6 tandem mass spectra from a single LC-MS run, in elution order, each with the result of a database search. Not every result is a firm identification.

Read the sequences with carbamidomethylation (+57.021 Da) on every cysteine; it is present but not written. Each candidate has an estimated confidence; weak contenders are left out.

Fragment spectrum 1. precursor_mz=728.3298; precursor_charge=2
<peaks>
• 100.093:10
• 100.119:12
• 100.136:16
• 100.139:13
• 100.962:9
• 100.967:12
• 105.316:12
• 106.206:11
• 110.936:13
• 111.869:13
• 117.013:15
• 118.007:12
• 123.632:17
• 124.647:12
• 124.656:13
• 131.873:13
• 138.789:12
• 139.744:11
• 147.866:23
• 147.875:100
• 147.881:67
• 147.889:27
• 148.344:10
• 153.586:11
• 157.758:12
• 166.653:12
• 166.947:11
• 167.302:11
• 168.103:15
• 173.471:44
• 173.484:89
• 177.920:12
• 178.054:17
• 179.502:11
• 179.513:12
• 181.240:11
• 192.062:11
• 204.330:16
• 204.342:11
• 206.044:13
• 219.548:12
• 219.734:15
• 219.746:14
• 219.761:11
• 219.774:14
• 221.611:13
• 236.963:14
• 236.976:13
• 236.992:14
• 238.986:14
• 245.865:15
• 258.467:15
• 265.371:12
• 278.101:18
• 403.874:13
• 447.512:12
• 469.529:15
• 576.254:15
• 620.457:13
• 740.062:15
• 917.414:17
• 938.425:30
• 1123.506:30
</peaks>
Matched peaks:
  938.425 y8
  1123.506 y11
Matches:
* FGQGGAASETYPDR (low, 60%)

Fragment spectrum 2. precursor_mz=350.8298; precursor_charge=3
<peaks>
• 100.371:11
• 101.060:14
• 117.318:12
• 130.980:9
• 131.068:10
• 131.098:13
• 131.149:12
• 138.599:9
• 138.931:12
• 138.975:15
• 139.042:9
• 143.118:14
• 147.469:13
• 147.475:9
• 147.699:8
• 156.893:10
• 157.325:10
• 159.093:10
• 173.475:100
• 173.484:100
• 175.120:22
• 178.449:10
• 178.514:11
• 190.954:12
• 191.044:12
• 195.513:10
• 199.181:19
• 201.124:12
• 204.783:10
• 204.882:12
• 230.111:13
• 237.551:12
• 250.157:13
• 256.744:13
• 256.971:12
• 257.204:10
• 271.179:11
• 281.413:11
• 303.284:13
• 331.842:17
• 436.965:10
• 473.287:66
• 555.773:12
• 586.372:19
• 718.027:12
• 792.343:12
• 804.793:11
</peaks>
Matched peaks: nothing assigned
Matches: not identified

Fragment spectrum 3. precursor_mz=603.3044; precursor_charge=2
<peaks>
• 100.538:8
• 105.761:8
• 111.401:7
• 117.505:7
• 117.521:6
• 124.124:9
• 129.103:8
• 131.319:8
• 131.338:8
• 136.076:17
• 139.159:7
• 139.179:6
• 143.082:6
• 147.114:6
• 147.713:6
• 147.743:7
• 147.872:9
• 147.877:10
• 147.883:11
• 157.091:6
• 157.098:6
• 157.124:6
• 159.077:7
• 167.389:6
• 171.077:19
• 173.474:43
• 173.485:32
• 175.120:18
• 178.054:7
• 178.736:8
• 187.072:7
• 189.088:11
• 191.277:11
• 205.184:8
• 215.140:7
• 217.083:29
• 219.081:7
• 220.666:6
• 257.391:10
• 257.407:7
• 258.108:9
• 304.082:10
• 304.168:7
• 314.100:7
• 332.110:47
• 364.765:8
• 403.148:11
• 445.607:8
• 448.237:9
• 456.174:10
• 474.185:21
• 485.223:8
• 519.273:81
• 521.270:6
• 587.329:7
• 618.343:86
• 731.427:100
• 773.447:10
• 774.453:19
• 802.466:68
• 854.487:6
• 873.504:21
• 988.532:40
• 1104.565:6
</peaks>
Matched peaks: nothing assigned
Matches: no peptide assigned
Seems to contain ions of: TDDAALVACLR/2 at m/z 602.80, with y1 175.120, b2 217.083, b3 332.110, b4 403.148, y3 448.237, b5 474.185, y4 519.273, y5 618.343, y6 731.427, y7 802.466, y8 873.504

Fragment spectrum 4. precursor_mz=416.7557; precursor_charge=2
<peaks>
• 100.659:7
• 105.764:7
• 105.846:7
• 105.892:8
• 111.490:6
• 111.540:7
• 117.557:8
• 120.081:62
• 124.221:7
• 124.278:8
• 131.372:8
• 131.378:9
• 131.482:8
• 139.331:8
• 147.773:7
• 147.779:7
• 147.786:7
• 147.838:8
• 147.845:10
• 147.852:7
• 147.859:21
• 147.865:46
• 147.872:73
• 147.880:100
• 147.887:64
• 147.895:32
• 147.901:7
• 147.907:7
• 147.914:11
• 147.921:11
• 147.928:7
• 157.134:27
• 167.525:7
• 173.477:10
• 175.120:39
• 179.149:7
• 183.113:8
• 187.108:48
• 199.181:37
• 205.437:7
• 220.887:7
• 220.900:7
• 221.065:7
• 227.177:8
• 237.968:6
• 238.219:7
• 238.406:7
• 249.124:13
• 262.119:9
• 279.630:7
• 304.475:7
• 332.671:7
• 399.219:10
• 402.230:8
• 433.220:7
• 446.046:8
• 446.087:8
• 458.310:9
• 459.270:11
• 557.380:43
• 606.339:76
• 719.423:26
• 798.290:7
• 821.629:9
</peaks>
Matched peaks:
  175.120 y1
  459.270 y4
  606.339 y5
  719.423 y6
  227.177 b2
  199.181 a2
  120.081 Imm-F
Matches:
* LLFNVAR (low, 55%)

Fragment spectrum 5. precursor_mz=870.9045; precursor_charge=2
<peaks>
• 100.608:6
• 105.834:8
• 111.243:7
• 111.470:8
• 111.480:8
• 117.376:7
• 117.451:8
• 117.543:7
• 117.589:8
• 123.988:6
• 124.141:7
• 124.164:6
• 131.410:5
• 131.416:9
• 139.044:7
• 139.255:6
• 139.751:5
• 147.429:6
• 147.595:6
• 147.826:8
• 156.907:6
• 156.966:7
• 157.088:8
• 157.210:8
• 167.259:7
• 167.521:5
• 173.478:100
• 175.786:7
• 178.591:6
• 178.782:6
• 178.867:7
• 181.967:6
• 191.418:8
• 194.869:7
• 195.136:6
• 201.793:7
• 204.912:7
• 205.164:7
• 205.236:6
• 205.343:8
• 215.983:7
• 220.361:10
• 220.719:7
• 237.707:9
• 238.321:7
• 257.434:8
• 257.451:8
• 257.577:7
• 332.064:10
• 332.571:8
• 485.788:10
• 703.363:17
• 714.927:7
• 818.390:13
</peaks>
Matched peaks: nothing assigned
Matches: unknown

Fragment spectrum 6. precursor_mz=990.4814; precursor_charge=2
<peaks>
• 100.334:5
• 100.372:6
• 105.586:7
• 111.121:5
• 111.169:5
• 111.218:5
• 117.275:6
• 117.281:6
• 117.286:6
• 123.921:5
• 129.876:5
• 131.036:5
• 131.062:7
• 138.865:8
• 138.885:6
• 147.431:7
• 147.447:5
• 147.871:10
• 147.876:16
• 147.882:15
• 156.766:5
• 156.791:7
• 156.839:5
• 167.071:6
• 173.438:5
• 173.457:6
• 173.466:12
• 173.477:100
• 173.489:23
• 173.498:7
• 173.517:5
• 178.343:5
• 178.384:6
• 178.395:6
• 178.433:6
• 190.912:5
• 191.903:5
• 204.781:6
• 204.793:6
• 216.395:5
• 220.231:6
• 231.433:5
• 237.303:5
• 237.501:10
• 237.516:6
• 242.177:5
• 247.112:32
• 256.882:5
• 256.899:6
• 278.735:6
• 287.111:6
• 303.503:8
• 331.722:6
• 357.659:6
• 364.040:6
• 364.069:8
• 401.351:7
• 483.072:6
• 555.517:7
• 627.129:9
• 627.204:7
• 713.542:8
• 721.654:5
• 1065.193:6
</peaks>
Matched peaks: nothing assigned
Matches: unknown

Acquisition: Sample source (organism): Nitratidesulfovibrio vulgaris str. Hildenborough. Sample details: strain: Hildenborough DSM 644; material: whole cell pellet; treatment: no sulfamethoxazole; dose: 0 µM; medium: hydrogen, acetate, sulfate; time: day 31, late stationary phase; extract: tryptic digest of crude extract. The protease here was trypsin. MS instrument: Orbitrap Fusion | fragmentation: HCD.